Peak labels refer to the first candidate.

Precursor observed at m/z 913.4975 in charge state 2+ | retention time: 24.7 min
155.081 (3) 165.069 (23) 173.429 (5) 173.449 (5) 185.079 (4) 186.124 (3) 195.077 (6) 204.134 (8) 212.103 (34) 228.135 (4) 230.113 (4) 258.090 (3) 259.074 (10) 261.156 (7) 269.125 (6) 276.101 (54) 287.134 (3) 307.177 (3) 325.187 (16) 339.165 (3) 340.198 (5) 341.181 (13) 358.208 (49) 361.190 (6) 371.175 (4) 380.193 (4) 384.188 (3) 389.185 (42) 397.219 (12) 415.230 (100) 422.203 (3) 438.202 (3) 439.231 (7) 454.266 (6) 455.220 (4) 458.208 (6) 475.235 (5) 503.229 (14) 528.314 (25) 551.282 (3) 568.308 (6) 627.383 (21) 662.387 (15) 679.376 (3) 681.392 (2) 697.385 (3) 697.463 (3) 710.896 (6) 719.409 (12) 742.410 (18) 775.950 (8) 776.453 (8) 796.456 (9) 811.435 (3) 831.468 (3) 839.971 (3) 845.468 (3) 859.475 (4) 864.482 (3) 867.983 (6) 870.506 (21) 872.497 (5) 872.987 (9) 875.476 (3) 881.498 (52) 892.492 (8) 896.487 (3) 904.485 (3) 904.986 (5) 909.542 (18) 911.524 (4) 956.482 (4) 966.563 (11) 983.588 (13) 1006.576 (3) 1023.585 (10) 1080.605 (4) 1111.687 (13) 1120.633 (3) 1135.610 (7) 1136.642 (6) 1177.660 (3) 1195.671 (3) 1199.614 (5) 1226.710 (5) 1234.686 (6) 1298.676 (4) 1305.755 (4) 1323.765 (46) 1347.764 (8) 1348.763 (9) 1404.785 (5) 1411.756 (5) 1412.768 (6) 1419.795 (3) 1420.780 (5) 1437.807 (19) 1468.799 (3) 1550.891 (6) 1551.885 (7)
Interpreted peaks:
204.134  y2
261.156  y3
358.208  y4
415.230  y5
528.314  y6
627.383  y7
742.410  y8
870.506  y9
983.588  y10
1111.687  y11
1226.710  y12
1323.765  y13
662.387  y13++
1437.807  y14
719.409  y14++
1550.891  y15
775.950  y15++
839.971  y16++
276.101  b2
389.185  b3
503.229  b4
956.482  b8
1199.614  b10
1298.676  b11
1411.756  b12
186.124  y2-H2O
340.198  y4-H2O
341.181  y4-NH3
966.563  y10-NH3
1305.755  y13-H2O
1419.795  y14-H2O
1420.780  y14-NH3
710.896  y14-NH3++
831.468  y16-NH3++
212.103  b2-CH4SO
258.090  b2-H2O
259.074  b2-NH3
325.187  b3-CH4SO
371.175  b3-H2O
439.231  b4-CH4SO
892.492  b8-CH4SO
1135.610  b10-CH4SO
1234.686  b11-CH4SO
1347.764  b12-CH4SO
697.385  b12-H2O++
1404.785  b13-CH4SO
361.190  a3
475.235  a4
881.498  precursor-CH4SO++
904.485  precursor-H2O++
904.986  precursor-NH3++
155.081  internal GP
228.135  internal IN
269.125  internal GPGG
454.266  internal PDKI
776.453  y15++ M+1
1348.763  b12-CH4SO M+1
1412.768  b12 M+1
1551.885  y15 M+1
Potential peptides:
1. M(+15.99)QINPDKIKDVIGPGGK, secure
Molecular formula: C79H136N22O25S
Theoretical neutral mass: 1824.9768 Da
Explained intensity: 79%
Protein: Polyribonucleotide nucleotidyltransferase (pnp, Q18BI4)
Protein's organism: Clostridioides difficile
Order not shown by the fragments: G16-K17

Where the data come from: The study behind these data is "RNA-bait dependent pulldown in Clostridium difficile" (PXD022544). Organism(s): Clostridioides difficile 630. RNA-binding proteins of Clostridium difficile strain 630 were captured from cell lysate with biotinylated bait RNAs on streptavidin beads and identified by mass spectrometry. Experimental condition: strain: 630; material: cell lysate; extract: RNA-bait pull-down eluate (streptavidin beads). Proteolytic enzyme: trypsin. Mass spectrometer Orbitrap Fusion, fragmentation HCD.